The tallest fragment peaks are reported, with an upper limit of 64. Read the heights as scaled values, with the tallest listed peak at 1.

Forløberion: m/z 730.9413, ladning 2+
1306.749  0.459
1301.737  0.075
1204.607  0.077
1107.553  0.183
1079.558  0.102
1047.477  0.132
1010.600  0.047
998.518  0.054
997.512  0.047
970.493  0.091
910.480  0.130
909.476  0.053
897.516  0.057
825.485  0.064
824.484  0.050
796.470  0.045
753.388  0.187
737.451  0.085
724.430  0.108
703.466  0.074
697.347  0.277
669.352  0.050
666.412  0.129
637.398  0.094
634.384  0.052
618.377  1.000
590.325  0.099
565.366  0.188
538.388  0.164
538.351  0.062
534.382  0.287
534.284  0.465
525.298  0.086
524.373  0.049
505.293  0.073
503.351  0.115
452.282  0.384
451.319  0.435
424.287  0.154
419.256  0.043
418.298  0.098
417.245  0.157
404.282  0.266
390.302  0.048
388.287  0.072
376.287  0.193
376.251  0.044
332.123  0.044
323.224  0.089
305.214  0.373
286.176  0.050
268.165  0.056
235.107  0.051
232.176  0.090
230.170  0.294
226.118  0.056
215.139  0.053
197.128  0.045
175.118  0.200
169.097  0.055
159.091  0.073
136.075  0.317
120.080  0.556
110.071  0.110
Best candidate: [TMTpro]-FLTASWK[TMTpro] 0.99
PTMs: a TMTpro tag on the N-terminus and a TMTpro tag on K7
Molecular formula: C58[13C]14H111N11[15N]4O16
Precursor error: -0.3 ppm
Intensity explained: 28%
Protein match: Cullin-7 (Cul7, Q8VE73)
Residues: 1137-1143
Organism: Mus musculus
Matched peaks:
immonium F 120.08
y1 451.32
b1 452.28
cleaved tag 305.21
b2 565.37
a1 424.29
b3 666.41
y3 724.43
y2 637.40
b4 737.45
immonium W 159.09
LTA-H2O internal 268.17
b5 824.48
LTA internal 286.18

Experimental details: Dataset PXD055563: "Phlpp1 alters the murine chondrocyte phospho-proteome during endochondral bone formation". Material from Mus musculus was analysed. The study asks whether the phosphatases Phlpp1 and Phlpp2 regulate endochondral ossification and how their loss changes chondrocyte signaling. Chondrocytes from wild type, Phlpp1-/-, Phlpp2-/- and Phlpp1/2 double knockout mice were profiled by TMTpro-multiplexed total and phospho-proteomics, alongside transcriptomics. Recorded for this sample: material: chondrocytes; extract: total protein (unenriched); fraction: 04. The protease used was trypsin. Note that the instrument was Orbitrap Fusion Lumos.